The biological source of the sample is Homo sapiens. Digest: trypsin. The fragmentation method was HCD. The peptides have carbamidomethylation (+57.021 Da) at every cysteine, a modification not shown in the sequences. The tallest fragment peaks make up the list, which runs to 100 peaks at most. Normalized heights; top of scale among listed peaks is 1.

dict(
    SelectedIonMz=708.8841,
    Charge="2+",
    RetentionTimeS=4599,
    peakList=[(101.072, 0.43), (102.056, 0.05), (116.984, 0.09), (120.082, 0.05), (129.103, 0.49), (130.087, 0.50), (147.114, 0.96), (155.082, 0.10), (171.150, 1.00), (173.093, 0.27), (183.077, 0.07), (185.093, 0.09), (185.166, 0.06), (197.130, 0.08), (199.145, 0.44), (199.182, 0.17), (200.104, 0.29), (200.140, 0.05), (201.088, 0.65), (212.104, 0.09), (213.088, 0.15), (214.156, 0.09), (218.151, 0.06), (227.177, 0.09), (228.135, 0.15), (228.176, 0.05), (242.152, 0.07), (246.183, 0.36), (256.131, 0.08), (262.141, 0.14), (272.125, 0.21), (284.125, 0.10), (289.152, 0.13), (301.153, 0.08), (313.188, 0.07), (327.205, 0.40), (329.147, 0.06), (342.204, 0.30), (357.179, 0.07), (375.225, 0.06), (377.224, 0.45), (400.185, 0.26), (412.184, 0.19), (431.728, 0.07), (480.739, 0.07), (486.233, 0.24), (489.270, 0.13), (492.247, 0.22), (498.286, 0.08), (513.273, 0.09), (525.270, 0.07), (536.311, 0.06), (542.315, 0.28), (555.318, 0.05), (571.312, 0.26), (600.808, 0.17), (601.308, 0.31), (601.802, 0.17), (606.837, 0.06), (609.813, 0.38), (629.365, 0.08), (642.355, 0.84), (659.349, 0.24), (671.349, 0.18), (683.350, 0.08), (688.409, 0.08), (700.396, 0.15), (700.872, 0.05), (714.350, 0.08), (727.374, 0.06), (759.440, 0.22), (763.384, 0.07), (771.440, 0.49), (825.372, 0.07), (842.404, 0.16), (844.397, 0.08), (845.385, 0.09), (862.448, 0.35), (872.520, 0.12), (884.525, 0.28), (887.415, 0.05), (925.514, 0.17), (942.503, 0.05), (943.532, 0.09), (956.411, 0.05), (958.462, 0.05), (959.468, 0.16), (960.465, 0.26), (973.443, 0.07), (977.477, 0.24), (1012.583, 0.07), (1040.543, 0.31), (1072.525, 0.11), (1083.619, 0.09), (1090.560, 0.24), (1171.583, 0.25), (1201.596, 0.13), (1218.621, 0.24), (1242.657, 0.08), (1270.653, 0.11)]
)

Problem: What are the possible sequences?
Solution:
  VVQLDVRDN(deam)MVK, 99%

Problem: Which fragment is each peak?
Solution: [(147.114, "y_1+"), (246.183, "y_2+"), (377.224, "y_3+"), (492.247, "y_4+"), (763.384, "y_6+"), (862.448, "y_7+"), (431.728, "y_7++"), (977.477, "y_8+"), (1090.560, "y_9+"), (1218.621, "y_10+"), (609.813, "y_10++"), (659.349, "y_11++"), (199.145, "b_2+"), (327.205, "b_3+"), (555.318, "b_5+"), (925.514, "b_8+"), (1040.543, "b_9+"), (1171.583, "b_10+"), (1270.653, "b_11+"), (129.103, "y_1-H2O+"), (130.087, "y_1-NH3+"), (959.468, "y_8-H2O+"), (1201.596, "y_10-NH3+"), (600.808, "y_10-H2O++"), (171.150, "a_2+"), (1242.657, "a_11+"), (200.140, "internal VQ-CO"), (214.156, "internal QL-CO"), (228.135, "internal VQ"), (242.152, "internal QL"), (357.179, "internal QLD"), (486.233, "internal DVRD"), (101.072, "imm. Q")]

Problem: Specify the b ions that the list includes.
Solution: b2, b3, b5, b8, b9, b10 and b11.

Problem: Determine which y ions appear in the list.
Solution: y1, y2, y3, y4, y6, y7, y8, y9, y10 and y11.

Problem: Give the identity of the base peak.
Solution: For m/z 171.150, the assignment is a_2+: the first 2 residues (VV), charge 1+, minus CO.